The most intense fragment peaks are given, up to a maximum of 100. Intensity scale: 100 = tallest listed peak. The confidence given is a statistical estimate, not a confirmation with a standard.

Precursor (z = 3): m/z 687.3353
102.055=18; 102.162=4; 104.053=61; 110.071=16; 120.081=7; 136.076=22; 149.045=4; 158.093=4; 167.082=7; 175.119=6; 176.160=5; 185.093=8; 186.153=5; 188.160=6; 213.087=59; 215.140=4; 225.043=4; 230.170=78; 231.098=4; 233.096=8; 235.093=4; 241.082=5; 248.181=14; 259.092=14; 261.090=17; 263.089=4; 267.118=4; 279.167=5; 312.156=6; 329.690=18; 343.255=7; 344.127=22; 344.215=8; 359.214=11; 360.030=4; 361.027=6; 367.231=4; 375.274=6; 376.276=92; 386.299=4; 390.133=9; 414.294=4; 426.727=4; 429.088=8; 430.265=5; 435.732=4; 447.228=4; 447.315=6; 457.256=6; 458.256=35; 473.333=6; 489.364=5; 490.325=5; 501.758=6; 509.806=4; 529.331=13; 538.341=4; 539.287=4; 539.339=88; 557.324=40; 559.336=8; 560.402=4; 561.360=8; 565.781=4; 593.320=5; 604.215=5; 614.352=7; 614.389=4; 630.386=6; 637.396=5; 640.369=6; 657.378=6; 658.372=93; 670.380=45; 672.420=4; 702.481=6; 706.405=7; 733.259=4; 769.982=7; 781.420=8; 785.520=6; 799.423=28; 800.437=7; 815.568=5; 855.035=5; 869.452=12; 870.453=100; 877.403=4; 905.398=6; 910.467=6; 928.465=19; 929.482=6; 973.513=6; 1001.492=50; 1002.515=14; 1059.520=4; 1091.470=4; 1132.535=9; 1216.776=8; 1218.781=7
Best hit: [+229.1629]-NNVTPDMMEEMYK[+229.1629]
Certainty: secure, 99%
Formula: C82[13C]8H144N18[15N]2O28S3
Calculated mass: 2058.9830 Da
Intensity explained: 69%
Order taken from the database: P5-D6
Assignments: {"376.28": "y1", "539.34": "y2", "670.38": "y3", "799.42": "y4", "928.47": "y5", "344.22": "b1", "458.26": "b2", "557.32": "b3", "658.37": "b4", "870.45": "b6", "1001.49": "b7", "1132.54": "b8", "430.27": "a2", "529.33": "a3", "185.09": "PD-28 internal", "213.09": "PD internal", "231.10": "EE-28 internal", "233.10": "ME-28 internal", "235.09": "MM-28 internal", "241.08": "EE-18 internal", "259.09": "EE internal", "261.09": "ME internal", "263.09": "MM internal", "344.13": "PDM internal", "390.13": "MEE internal", "604.22": "PDMME internal", "102.06": "imm(E)", "104.05": "imm(M)", "136.08": "imm(Y)", "230.17": "cleaved tag"}

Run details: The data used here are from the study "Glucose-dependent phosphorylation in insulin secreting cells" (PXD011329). The sample was obtained from Rattus norvegicus. Sample details: strain: INS-1E; material: cell lysate; medium: Krebs-Ringer bicarbonate HEPES buffer; multiplexed conditions: high glucose 16.7 mM and low glucose 2.5 mM at 5, 30 and 60 min. For digestion, trypsin was used. MS used: LTQ Orbitrap Elite.